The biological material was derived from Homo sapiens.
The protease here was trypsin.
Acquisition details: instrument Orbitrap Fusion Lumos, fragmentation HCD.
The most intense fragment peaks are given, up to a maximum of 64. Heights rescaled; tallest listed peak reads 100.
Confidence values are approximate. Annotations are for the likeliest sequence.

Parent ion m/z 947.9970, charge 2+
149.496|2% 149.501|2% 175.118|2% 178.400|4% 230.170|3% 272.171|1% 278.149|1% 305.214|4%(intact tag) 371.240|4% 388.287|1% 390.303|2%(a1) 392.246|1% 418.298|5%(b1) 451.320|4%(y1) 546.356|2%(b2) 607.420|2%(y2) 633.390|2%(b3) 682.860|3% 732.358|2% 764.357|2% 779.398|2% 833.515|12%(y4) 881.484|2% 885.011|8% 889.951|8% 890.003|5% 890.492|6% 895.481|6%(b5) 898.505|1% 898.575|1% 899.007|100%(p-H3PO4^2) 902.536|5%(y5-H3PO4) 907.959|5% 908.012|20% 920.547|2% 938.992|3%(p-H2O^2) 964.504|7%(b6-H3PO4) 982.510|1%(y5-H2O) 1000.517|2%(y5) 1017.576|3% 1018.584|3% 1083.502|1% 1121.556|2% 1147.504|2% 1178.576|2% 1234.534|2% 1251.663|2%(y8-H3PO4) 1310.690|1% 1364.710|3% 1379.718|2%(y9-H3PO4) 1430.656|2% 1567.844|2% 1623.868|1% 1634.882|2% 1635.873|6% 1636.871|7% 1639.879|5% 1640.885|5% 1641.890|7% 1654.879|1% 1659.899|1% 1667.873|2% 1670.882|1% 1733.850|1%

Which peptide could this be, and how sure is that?
[TMTpro]-LQSFDS[Phospho]PERK[TMTpro]
P(correct): 99%
Close rivals: n/a

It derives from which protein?
RNA-binding protein 6 (RBM6, P78332), residues 1020 to 1029.

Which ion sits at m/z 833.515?
The m/z 833.515 peak is y4, meaning the last 4 residues (PERK), charge 1+.

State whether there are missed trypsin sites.
No cut occurred after R9, so the count is 1.

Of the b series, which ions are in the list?
b1, b2, b3 and b5.